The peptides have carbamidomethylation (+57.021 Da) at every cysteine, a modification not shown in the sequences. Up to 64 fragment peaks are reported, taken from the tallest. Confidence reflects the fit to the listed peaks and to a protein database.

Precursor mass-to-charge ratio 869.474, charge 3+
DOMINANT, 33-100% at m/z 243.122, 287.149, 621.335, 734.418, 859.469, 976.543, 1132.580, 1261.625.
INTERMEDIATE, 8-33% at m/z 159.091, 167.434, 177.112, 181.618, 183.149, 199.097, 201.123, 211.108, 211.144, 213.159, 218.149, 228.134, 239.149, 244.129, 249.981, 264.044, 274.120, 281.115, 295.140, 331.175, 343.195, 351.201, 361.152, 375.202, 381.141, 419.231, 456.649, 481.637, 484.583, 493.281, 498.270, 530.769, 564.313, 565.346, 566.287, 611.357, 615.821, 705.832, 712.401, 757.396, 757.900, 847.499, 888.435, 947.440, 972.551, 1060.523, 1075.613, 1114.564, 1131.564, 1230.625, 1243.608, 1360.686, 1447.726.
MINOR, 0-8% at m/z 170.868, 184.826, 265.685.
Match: SGVVQEEAFLAVSTLVELLGAQFAK
Match confidence: near certain
Modifications: none
Formula: C119H192N28O37
Theoretical neutral mass: 2605.4003 Da
Cleavages seen: 14 of 24
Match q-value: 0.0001
Protein's organism: Drosophila melanogaster
Peaks accounted for:
621.335 → y6
734.418 → y7
976.543 → y9
1075.613 → y10
1131.564 → b11
1230.625 → b12
1060.523 → b10
244.129 → b3
847.499 → y8
947.440 → b9
343.195 → b4
493.281 → y4
218.149 → y2
201.123 → y2-NH3
564.313 → y5
Probably mixed in: GSFSVECIFTLFGFK (2+), giving y3 351.201, y4 498.270, y5 611.357, y6 712.401, y7 859.469, y8 972.551, y9 1132.580, y10 1261.625, y11 1360.686, y12 1447.726

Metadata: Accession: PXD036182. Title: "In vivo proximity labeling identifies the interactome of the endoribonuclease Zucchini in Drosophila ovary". Sample origin: Drosophila melanogaster. Experimental condition: material: ovary; genotype: transgenic Zucchini-TurboID; treatment: bait: Zucchini-TurboID; extract: streptavidin-enriched biotinylated peptides. The digest was prepared with trypsin. Run on Orbitrap Eclipse, fragmented with HCD.